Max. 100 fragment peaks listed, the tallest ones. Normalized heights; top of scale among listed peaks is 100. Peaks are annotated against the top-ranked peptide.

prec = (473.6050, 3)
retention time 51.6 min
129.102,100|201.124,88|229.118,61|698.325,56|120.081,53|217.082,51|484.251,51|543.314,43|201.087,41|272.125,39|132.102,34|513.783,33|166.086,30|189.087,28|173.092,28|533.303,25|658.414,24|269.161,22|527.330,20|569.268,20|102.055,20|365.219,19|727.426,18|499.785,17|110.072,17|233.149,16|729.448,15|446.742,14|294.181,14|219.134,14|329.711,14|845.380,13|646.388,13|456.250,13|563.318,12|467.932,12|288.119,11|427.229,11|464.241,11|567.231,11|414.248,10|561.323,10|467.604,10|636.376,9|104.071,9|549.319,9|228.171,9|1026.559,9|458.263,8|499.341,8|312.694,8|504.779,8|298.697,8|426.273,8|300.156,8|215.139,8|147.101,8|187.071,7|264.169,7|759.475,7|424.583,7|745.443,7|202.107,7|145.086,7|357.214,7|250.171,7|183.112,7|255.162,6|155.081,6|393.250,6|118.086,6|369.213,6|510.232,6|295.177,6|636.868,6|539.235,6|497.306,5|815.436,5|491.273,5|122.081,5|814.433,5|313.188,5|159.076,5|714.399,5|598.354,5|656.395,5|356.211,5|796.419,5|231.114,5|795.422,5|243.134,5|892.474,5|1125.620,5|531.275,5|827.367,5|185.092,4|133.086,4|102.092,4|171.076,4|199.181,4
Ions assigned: 102.055 is imm E; 120.081 is imm F; 166.086 is y1; 255.162 is b4-H2O++; 264.169 is b4++; 294.181 is y2; 312.694 is b5++; 356.211 is b6++; 393.250 is y3; 414.248 is b3; 446.742 is y8++; 467.604 is precursor-H2O+++; 467.932 is precursor-NH3+++; 504.779 is b9-H2O++; 513.783 is b9++; 527.330 is b4; 563.318 is b10++; 795.422 is y7; 796.419 is y7 isotope; 892.474 is y8; 1026.559 is b9; 1125.620 is b10
Peptide: REKLPSSEVVKF
Posterior probability: 99%
Elemental formula: C64H107N17O19
Monoisotopic mass: 1417.7929 Da
Share of listed intensity explained: 19%
Source protein: TRAF-interacting protein with FHA domain-containing protein A (TIFA, Q96CG3)
Location: 38-49
Observed mass: 1417.793 Da

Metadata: Sample organism: Homo sapiens. Sample details: strain: HMy2.C1R transfected with HLA-B*40:02; material: B lymphoblastoid cells; extract: HLA class I-bound peptides (W6/32 immunoaffinity, acid elution). Protease treatment was omitted before the peptides were measured. The mass spectrometer used was Q Exactive, with HCD as the fragmentation method.